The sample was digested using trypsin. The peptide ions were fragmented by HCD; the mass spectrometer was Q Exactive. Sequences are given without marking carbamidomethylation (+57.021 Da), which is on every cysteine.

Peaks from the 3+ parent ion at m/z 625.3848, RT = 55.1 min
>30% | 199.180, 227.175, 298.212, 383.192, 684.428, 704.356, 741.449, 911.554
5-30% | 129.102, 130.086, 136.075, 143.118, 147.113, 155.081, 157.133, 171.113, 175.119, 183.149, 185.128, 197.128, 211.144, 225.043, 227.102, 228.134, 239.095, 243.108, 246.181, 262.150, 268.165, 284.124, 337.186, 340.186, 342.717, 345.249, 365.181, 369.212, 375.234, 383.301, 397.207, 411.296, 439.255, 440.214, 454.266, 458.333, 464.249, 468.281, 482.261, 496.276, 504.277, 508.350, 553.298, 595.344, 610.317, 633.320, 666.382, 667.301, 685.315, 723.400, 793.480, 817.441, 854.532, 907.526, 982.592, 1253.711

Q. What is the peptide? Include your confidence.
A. IIAIPLGDVAGIGPEIVVK 0.99

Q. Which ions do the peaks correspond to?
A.
mz,ion
147.113,y1
246.181,y2
345.249,y3
458.333,y4
684.428,y6
342.717,y6 2+
741.449,y7
854.532,y8
911.554,y9
982.592,y10
1253.711,y13
227.175,b2
298.212,b3
411.296,b4
508.350,b5
793.480,b8
129.102,y1-H2O
130.086,y1-NH3
199.180,a2
383.301,a4
143.118,int LG-CO
155.081,int GP
157.133,int IA-CO
171.113,int LG
183.149,int IP-CO
185.128,int IA
211.144,int IP
227.102,int PE
228.134,int VAG
268.165,int PLG
284.124,int GPE
340.186,int PEI
383.192,int PLGD
397.207,int IGPE
439.255,int PEIV
482.261,int PLGDV
553.298,int PLGDVA

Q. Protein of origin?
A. 4-hydroxythreonine-4-phosphate dehydrogenase (pdxA, B5Y706, Coprothermobacter proteolyticus), residues 4 to 22.

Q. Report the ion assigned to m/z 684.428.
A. Assignment for m/z 684.428: y6, i.e. the last 6 residues (PEIVVK), charge 1+.